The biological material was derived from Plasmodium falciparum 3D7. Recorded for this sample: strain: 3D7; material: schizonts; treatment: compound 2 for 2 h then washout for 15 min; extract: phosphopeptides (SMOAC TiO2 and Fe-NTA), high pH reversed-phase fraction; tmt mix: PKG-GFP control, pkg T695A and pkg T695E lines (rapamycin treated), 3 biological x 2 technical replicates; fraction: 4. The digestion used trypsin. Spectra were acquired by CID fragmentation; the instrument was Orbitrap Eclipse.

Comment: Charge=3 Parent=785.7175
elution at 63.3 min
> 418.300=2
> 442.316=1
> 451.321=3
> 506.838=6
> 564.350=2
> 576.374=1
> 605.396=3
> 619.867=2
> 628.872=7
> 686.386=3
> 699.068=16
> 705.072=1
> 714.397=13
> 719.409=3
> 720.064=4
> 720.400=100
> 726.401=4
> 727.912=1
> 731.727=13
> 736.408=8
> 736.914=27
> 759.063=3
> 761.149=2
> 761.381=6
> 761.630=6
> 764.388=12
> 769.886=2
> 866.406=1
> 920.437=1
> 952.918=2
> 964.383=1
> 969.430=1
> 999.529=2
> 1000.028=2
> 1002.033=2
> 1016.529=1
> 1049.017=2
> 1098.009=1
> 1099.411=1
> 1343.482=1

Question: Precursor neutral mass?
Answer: The expression (m/z − 1.00728) × 3 evaluates to 2354.131 Da.

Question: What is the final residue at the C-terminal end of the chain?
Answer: Lysine, symbol K.

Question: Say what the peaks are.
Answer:
| m/z | ion |
|---|---|
| 451.321 | y1 |
| 442.316 | y2^2+ |
| 506.838 | y3^2+ |
| 564.350 | y4^2+ |
| 628.872 | y5^2+ |
| 686.386 | y6^2+ |
| 769.886 | y7^2+ |
| 969.430 | y10^2+ |
| 418.300 | b1 |
| 1099.411 | b6 |
| 1343.482 | b8 |
| 952.918 | b10^2+ |
| 619.867 | y5-H2O^2+ |
| 920.437 | y10-H3PO4^2+ |
| 719.409 | b4-H3PO4 |
| 764.388 | precursor-CH4SO^3+ |

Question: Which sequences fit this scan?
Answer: [TMTpro]-IM[Oxidation]AT[Phospho]S[Phospho]DEDEK[TMTpro]K[TMTpro]
Confidence: 0.99
Close rivals: n/a

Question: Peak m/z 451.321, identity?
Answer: The identity of the m/z 451.321 peak is y1: the last residue (K), charge 1+.

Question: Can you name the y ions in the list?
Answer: y1, y2, y3, y4, y5, y6, y7 and y10.

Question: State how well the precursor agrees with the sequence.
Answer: The calculated m/z is 785.7173, so the error is +0.3 ppm.